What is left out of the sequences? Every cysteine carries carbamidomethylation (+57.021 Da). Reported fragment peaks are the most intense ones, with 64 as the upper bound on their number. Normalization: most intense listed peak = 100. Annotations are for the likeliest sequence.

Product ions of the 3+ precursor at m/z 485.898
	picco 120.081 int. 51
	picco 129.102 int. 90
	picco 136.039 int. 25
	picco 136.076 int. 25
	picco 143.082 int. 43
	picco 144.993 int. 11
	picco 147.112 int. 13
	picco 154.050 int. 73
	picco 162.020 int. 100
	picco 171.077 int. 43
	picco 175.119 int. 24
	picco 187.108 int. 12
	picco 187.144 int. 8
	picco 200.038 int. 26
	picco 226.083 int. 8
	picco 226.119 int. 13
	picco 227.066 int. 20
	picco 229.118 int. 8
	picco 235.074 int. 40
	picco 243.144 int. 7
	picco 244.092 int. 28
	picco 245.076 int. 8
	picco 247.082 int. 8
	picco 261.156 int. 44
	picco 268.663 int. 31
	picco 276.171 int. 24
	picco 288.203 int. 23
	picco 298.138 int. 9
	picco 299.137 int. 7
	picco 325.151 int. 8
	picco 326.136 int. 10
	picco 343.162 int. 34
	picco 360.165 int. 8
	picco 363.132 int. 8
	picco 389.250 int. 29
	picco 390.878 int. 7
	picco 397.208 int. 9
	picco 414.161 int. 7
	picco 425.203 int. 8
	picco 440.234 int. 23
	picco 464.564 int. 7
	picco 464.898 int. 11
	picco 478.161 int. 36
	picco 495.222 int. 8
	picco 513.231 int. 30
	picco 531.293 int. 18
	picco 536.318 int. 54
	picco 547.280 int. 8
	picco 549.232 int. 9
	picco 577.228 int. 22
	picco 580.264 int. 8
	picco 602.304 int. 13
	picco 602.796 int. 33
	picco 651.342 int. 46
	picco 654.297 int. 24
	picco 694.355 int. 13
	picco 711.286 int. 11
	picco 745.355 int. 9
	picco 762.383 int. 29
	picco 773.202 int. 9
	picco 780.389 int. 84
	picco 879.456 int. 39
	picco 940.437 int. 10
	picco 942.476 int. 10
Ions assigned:
120.081 → imm. F
129.102 → y(1)-H2O+
147.112 → y(1)+
171.077 → b(2)-CH4SO+
235.074 → b(2)+
243.144 → y(2)-H2O+
261.156 → y(2)+
268.663 → y(4)++
343.162 → int(QDV)
363.132 → b(3)+
389.250 → y(3)+
414.161 → b(4)-CH4SO+
440.234 → y(7)++
464.564 → precursor-CH4SO+++
464.898 → precursor-CH4SO+++ M+1
478.161 → b(4)+
513.231 → b(5)-CH4SO+
536.318 → y(4)+
547.280 → y(9)++
549.232 → a(5)+
577.228 → b(5)+
602.304 → y(10)-H2O++
602.796 → y(10)-NH3++
651.342 → y(5)+
762.383 → y(6)-H2O+
780.389 → y(6)+
879.456 → y(7)+
Putative IDs:
* SM[Oxidation]QDVVEDFKNK (confidence 99%)
Chemical formula: C61H98N16O23S
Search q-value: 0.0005
Organism: Homo sapiens
Measured neutral mass: 1454.672 Da
Stretches of unproven order: S1-M2

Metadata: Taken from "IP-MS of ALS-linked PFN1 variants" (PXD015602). In terms of species, the sample is from Homo sapiens. Protease used: trypsin. Note that the data were acquired on Q Exactive with HCD fragmentation.